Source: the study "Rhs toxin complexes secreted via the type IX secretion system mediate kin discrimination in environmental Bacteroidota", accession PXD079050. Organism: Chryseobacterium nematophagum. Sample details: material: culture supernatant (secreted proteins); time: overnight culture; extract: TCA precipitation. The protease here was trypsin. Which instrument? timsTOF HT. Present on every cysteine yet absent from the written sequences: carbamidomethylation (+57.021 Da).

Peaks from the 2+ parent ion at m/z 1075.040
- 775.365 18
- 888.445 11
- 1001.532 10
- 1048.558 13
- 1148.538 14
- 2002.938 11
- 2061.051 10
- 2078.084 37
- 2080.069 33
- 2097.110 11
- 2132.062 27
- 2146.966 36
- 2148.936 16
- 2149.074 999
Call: MGESKLELLEASNSESPISK, 0.60
Observed mass: 2148.065 Da
Assignments: 775.365 is b7 | 888.445 is b8 | 1001.532 is b9 | 1148.538 is y11 | 2002.938 is b19